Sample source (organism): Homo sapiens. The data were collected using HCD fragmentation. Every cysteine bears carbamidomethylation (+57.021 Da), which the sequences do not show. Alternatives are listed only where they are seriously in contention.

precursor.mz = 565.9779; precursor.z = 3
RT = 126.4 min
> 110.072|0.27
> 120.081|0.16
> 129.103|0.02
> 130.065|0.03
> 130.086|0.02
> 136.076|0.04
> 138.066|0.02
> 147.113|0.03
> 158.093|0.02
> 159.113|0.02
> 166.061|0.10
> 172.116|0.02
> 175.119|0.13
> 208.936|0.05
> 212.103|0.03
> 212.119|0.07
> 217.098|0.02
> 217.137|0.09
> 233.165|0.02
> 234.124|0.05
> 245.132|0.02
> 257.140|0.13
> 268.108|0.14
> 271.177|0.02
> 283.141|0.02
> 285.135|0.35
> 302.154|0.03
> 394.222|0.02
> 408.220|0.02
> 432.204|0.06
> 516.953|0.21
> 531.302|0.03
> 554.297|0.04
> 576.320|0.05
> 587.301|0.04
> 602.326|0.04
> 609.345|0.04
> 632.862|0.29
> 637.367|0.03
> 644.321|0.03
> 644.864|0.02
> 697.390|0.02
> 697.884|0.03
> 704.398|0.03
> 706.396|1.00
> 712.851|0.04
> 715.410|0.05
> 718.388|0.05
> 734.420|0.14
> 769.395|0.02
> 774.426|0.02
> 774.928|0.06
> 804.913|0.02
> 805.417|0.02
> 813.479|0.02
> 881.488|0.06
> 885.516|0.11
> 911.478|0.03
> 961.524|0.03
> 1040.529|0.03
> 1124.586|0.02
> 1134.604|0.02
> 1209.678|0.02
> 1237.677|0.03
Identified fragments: {"imm. H": 110.072, "imm. F": 120.081, "imm. Y": 136.076, "y_1-NH3": 158.093, "y_1": 175.119, "a_2": 257.140, "y_2-NH3": 271.177, "b_2": 285.135, "b_6(2+)": 408.220, "b_3": 432.204, "y_12(3+)": 516.953, "int(FLNR)": 531.302, "y_9(2+)": 576.320, "y_10(2+)": 632.862, "y_5": 637.367, "y_11-H2O(2+)": 697.390, "y_11-NH3(2+)": 697.884, "y_11(2+)": 706.396, "y_6": 734.420, "y_12(2+)": 774.928, "y_7": 881.488, "y_9-NH3": 1134.604}
Candidates:
#1 FHFLNRFPSVYLR (very strong)
Modified residues: none | Calculated monoisotopic mass: 1694.9045 Da | Error: +4.3 ppm | Explained intensity: 67% | Species: Homo sapiens | Order taken from the database: N5-R6, S9-L12